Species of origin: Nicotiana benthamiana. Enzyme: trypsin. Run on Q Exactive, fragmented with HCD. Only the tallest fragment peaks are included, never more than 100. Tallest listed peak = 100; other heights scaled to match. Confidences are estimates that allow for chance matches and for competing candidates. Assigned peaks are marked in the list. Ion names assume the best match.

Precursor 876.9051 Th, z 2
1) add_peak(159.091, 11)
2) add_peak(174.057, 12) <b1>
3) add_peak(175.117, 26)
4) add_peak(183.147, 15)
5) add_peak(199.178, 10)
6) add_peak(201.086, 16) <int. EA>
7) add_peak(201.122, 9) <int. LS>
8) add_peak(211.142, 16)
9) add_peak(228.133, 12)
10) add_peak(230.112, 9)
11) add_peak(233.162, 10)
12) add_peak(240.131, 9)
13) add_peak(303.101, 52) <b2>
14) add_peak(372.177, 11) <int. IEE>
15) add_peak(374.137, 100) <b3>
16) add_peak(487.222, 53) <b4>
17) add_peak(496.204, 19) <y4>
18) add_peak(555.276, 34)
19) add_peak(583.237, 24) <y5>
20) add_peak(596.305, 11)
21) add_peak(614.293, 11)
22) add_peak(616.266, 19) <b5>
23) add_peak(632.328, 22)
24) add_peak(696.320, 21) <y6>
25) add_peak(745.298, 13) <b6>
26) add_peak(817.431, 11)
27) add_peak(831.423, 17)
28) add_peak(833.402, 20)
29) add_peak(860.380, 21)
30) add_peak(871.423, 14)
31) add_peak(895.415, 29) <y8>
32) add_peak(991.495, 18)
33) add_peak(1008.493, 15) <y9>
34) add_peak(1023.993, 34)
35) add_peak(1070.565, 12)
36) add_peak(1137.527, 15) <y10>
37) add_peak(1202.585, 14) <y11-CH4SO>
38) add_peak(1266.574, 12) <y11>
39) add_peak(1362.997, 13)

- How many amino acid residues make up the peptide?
  Residues: 15.

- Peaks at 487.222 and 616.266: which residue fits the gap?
  That is a gap of 129.044, so it matches glutamate (E) (residue mass 129.043).

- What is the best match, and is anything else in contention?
  [+42.0106]-MEAIEELAQLSDSM[+15.9949]K, 99%

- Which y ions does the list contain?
  y4, y5, y6, y8, y9, y10 and y11.

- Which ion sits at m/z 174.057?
  At m/z 174.057 the ion is b1, which denotes the first residue (M), charge 1+.